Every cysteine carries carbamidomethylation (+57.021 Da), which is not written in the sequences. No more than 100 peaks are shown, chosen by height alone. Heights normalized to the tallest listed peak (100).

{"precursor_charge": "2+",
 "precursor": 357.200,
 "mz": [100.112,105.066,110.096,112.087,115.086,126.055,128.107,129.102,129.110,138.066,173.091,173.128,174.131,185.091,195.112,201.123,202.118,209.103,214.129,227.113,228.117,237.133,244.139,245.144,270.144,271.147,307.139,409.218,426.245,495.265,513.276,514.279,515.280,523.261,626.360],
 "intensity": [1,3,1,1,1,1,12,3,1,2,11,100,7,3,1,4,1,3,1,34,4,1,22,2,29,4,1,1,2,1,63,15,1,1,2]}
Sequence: SISRPPG (0.99)
PTMs: none
Monoisotopic mass: 712.3868 Da
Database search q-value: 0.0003
Peptide ends: one end was not made by the enzyme
Order taken from the database: P6-G7
Ion assignments:
m/z 173.091: y2 +PG
m/z 270.144: y3 +P
m/z 426.245: y4 +R
m/z 513.276: y5 +S
m/z 626.360: y6 +I
m/z 201.123: b2 +SI
m/z 409.218: y4-NH3
m/z 495.265: y5-H2O
m/z 173.128: a2
m/z 195.112: internal PP
m/z 244.139: internal SR
m/z 112.087: R-NH3 immonium
m/z 174.131: a2+i
m/z 245.144: internal SR+i
m/z 271.147: y3+i
m/z 514.279: y5+i
m/z 515.280: y5+2i

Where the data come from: This sample is of Rattus norvegicus origin. Experimental condition: method: nanoLC-MS/MS, data-dependent acquisition, label-free. Proteins were proteolysed with trypsin.